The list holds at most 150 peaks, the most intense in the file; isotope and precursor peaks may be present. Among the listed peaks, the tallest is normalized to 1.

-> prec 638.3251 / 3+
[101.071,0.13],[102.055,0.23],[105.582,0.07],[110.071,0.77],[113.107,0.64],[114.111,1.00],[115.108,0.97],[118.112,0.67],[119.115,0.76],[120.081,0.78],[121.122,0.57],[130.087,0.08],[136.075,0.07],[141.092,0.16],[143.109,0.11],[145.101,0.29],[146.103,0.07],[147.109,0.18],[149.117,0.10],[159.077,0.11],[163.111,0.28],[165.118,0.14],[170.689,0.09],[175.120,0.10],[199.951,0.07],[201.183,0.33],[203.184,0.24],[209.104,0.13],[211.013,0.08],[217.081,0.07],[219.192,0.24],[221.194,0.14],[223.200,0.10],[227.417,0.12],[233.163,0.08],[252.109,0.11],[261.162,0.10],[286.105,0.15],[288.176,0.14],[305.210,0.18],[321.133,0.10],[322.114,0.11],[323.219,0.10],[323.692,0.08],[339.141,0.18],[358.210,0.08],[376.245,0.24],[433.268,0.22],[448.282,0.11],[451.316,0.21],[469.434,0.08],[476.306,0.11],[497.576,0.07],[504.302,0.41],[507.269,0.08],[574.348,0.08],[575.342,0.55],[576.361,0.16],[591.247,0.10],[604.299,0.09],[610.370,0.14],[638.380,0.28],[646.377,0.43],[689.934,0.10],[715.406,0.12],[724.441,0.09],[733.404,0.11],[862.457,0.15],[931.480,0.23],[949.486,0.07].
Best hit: [iTRAQ8plex]-AGAAASESLFISNHAY
Confidence: 99%
Next best: none close
Mods: an iTRAQ 8-plex tag on the N-terminus | Formula: C78[13C]7H129N22[15N]O27 | Monoisotopic mass: 1911.9633 Da | Intensity explained: 57% | Bond coverage: 9 of 15 | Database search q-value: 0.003 | From protein: Fructose-bisphosphate aldolase (ALDOA, A0A8C2S6R2) | Location: 430-445 | Organism: Capra hircus | Measured neutral mass: 1911.953 Da
What each peak is: 102.055 = imm. E | 110.071 = imm. H | 113.107 = reporter | 114.111 = reporter | 115.108 = reporter | 118.112 = reporter | 119.115 = reporter | 121.122 = reporter | 136.075 = imm. Y | 305.210 = intact tag | 339.141 = int SNH | 376.245 = b1 | 433.268 = b2 | 476.306 = a3 | 504.302 = b3 | 575.342 = b4 | 591.247 = y5 | 646.377 = b5 | 715.406 = b6-H2O | 733.404 = b6 | 862.457 = b7 | 931.480 = b8-H2O | 949.486 = b8

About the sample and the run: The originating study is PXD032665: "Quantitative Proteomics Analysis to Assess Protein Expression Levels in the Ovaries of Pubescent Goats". Species: Capra hircus. Experimental condition: strain: Anhui white goat; material: ovary; itraq mix: prepubertal and pubertal ovaries. The proteins had been digested by trypsin. Mass spectrometer used: Q Exactive HF.